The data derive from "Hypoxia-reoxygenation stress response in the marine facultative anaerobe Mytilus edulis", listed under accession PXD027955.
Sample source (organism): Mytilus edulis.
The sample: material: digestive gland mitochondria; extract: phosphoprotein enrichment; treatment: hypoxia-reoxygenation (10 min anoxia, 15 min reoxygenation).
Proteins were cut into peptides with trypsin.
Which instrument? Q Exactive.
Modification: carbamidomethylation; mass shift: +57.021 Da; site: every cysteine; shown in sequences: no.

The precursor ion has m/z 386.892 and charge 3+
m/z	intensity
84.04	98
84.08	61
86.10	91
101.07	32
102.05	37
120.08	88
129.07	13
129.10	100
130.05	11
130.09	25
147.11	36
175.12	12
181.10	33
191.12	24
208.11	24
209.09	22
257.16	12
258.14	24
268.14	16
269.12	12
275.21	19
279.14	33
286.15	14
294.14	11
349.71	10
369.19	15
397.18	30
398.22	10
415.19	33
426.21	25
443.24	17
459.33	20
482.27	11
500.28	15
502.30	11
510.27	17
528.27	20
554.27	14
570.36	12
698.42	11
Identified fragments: y1+ +K = 147.11, y2+ +K = 275.21, y4+ +AL = 459.33, y1-H2O+ = 129.10, y1-NH3+ = 130.09, y5-NH3+ = 570.36, y6-NH3+ = 698.42, y6-NH3++ = 349.71, b2-H2O+ = 208.11, b2-NH3+ = 209.09, b3-H2O+ = 279.14, b4-H2O+ = 426.21, b5-H2O+ = 554.27, a1+ = 101.07, imm(Q-NH3) = 84.04, imm(K-NH3) = 84.08, imm(L/I) = 86.10, imm(F) = 120.08
Best candidate: QPAFQQALKK
Match confidence: high, 90%
Modifications: none; Formula: C53H87N15O14; Theoretical neutral mass: 1157.6557 Da; Intensity explained: 64%; Backbone bonds with an ion: 3 of 9; From protein: Uncharacterized protein (MEDL_9730, A0A8S3QH11); Taxon: Mytilus edulis; Precursor neutral mass: 1157.654 Da; Stretches of unproven order: Q1-Q6, A7-L8